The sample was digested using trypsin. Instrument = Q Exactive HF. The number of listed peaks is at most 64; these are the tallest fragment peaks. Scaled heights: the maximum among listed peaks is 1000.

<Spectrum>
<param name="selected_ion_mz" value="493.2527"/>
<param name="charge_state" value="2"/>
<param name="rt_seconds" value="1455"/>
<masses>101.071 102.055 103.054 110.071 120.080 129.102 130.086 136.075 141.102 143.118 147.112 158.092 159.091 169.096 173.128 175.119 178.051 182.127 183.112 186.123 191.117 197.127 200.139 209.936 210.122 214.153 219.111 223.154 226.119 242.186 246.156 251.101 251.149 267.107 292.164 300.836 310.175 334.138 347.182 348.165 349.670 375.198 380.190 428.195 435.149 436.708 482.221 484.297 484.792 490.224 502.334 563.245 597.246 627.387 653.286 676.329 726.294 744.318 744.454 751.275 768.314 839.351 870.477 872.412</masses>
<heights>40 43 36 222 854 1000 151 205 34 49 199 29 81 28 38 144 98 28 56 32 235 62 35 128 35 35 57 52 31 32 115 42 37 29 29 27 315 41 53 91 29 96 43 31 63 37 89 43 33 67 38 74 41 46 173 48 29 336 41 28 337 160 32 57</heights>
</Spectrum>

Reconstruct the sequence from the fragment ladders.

The precursor at m/z 493.2527, charge 2+, has a neutral mass of 984.491 Da.

We read the y series from the C-terminus, starting from water plus a proton (19.018):
y1 147.112: +128.094 = K
y2 310.175: +163.063 = Y
y4 482.221: +172.046 = a mass that would fit D + G
y5 597.246: +115.025 = D
y6 744.318: +147.072 = F
y7 872.412: +128.094 = K
Taking the last y ion from MH+ leaves 113.09 = L/I

b fragments, read from the N-terminus, starting with one proton (1.007):
b2 242.186: +241.179 = a mass that would fit K + L/I
b? 676.329: +434.143 = a gap that this step does not resolve
From the last b ion to the whole peptide (MH+ - H2O): 291.16 = a mass that would fit K + Y

Result: LKFD<172.046>YK, incomplete where a mass is shown. Leu and Ile weigh the same, so both are written L.

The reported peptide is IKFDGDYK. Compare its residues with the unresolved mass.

- GD: calculated 172.048, observed 172.046
Calculated mass 984.492 Da; observed 984.491 Da.

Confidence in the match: 99%
Peak assignments:
mz,ion
120.080,imm F
129.102,y1-H2O
130.086,y1-NH3
136.075,imm Y
147.112,y1
242.186,b2
292.164,y2-H2O
310.175,y2
428.195,y7-NH3 2+
435.149,internal-FDGD
436.708,y7 2+
482.221,y4
597.246,y5
676.329,b6
744.318,y6
872.412,y7
Further peaks fit a co-eluting peptide: FADYDEAR, charge 2, m/z 493.71; its peaks: y1 175.119, b2 219.111, y2 246.156, b3 334.138, y3 375.198, y4 490.224, y5 653.286, y6 768.314, y7 839.351